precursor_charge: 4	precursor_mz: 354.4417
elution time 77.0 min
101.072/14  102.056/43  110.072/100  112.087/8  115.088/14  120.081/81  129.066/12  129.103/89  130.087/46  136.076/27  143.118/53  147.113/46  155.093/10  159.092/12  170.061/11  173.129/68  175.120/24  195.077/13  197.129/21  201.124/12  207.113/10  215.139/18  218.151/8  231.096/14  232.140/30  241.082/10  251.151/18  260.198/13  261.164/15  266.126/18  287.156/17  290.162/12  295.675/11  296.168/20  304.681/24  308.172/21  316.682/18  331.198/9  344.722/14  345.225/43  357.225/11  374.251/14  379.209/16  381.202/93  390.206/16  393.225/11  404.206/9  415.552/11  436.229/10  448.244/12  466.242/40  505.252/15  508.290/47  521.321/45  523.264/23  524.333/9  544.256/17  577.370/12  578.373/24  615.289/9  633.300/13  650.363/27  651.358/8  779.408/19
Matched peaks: 147.11 -> y1 +K, 218.15 -> y2 +A, 374.25 -> y3 +R, 521.32 -> y4 +F, 261.16 -> y4++, 650.36 -> y5 +E, 779.41 -> y6 +E, 390.21 -> y6++, 415.55 -> y10+++, 308.17 -> b3 +GLH, 436.23 -> b4 +Q, 523.26 -> b5 +S, 129.10 -> y1-H2O, 130.09 -> y1-NH3, 201.12 -> y2-NH3, 357.23 -> y3-NH3, 316.68 -> y5-H2O++, 381.20 -> y6-H2O++, 290.16 -> b3-H2O, 505.25 -> b5-H2O, 143.12 -> a2, 251.15 -> internal-LH, 266.13 -> internal-HQ, 379.21 -> internal-LHQ, 466.24 -> internal-LHQS, 101.07 -> immonium Q, 102.06 -> immonium E, 110.07 -> immonium H, 112.09 -> immonium R-NH3, 120.08 -> immonium F
Match: GLHQSIEEFRAK
Confidence in the match: 99%
Not ruled out: none close
Mods: none
Chemical formula: C62H99N19O19
Theoretical neutral mass: 1413.7365 Da
Error: +0.9 ppm
Explained intensity: 61%
Backbone bonds with an ion: 10 of 11
Protein match: Plectin (PLEC, Q15149)
Precursor neutral mass: 1413.738 Da
Order not fixed by the main ion series: G1-L2

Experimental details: Species: Homo sapiens. Conditions of this sample: material: cells; extract: HLA class I bound peptides (immunoprecipitation); fraction: SCX fraction 3. Tandem mass spectra were obtained by HCD.